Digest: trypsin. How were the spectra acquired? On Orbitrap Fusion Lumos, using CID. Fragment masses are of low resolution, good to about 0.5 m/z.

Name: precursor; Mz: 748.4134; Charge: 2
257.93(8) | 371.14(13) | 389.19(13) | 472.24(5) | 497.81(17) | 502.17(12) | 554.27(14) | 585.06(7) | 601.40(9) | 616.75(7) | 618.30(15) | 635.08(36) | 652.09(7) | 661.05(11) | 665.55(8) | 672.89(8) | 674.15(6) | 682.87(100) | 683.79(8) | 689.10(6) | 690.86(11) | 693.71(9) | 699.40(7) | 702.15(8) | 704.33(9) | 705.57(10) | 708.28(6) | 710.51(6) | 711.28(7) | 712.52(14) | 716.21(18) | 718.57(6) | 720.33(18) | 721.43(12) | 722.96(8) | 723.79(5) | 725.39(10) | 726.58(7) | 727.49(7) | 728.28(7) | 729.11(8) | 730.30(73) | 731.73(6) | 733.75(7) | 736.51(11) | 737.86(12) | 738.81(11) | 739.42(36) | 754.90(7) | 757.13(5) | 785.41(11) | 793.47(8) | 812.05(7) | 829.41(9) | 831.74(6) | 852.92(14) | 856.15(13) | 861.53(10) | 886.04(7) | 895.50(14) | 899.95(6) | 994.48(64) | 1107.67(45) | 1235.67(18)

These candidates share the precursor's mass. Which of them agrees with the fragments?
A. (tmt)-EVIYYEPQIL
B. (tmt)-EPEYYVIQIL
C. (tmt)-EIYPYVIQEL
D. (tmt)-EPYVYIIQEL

C, peptide (tmt)-EIYPYVIQEL.

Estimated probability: 99%
Marked peaks: {"371.14": "y3-H2O", "389.19": "y3", "472.24": "b2", "502.17": "y4", "601.40": "y5", "635.08": "b3", "704.33": "a4", "739.42": "precursor-H2O++", "861.53": "y7", "895.50": "b5", "994.48": "b6", "1107.67": "b7", "1235.67": "b8"}